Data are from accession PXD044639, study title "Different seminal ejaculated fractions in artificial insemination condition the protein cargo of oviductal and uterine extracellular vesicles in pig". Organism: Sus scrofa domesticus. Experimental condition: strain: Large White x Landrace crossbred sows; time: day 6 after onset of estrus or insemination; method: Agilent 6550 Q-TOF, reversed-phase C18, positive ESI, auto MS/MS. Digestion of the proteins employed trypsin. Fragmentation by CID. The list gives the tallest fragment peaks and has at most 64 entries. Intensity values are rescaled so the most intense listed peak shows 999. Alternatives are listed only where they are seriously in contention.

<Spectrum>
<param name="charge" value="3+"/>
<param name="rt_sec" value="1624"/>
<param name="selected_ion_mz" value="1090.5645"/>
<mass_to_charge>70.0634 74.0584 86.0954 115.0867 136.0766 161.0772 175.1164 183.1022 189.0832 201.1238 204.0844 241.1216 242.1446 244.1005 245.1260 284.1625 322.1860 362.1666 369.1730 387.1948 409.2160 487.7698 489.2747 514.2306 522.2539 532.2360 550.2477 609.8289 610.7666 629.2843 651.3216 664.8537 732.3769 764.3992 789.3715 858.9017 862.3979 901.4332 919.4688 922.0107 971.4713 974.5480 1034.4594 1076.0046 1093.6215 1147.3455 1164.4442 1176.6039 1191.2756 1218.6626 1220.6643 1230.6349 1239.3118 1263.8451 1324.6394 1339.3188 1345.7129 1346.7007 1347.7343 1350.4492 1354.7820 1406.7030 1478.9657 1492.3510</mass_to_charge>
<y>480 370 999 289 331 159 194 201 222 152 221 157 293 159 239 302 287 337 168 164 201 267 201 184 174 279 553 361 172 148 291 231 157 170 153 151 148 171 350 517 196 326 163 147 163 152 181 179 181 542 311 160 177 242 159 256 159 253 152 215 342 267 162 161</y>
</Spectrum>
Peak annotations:
y1	175.1164
y2	322.1860
y3	409.2160
y5	651.3216
y6	764.3992
y8	974.5480
y8^2	487.7698
y10	1218.6626
y10^2	609.8289
y11	1346.7007
y20^2	1176.6039
b2	189.0832
b4	387.1948
b5	550.2477
y11-H2O^2	664.8537
b4-H2O	369.1730
b5-H2O	532.2360
b6-H2O	629.2843
a1	74.0584
a5	522.2539
int. LS	201.1238
int. PF	245.1260
int. PTY	362.1666
imm P	70.0634
imm L/I	86.0954
imm Y	136.0766
ID: TSPTYPTAVNWGAYTLSIQPFPILQNSFR
Posterior probability: 90%
Chemical formula: C153H225N37O43 | Precursor error: +4.9 ppm | Matched intensity: 50% | Bonds covered: 12 of 28 | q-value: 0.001 | Observed mass: 3268.672 Da